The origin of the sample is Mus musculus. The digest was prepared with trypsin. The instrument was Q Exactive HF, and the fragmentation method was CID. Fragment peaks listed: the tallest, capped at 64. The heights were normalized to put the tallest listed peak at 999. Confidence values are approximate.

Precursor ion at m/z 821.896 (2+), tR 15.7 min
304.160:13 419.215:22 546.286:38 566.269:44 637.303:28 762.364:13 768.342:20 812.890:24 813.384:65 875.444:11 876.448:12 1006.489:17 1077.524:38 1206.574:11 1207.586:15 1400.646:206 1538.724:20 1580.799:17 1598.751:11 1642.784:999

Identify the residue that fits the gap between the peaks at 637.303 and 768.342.
For a gap of 131.039, the match is methionine (M), with residue mass 131.040.

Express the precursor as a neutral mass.
The calculation (m/z − 1.00728) × 2 returns 1641.777 Da.

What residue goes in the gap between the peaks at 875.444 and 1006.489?
Between the peaks lies a gap of 131.045, matching methionine (M), for which the residue mass is 131.040.

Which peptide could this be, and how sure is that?
1. NKH[Carbamidomethyl]EAMITDLEER 85%
2. something unlisted 15%

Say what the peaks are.
304.160 is y2, 546.286 is y4, 762.364 is y6, 875.444 is y7, 1006.489 is y8, 1077.524 is y9, 1206.574 is y10, 1400.646 is y11, 566.269 is b4, 637.303 is b5, 768.342 is b6, 419.215 is b3-H2O, 812.890 is precursor-H2O++, 813.384 is precursor-NH3++, 1642.784 is precursor, 876.448 is y7 isotope, 1207.586 is y10 isotope

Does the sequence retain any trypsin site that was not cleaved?
The enzyme failed to cut after K2, giving a count of 1.

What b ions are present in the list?
b4, b5 and b6.

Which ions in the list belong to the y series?
y2, y4, y6, y7, y8, y9, y10 and y11.

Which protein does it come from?
Myosin-9 (Myh9, Q8VDD5), residues 1023 to 1035.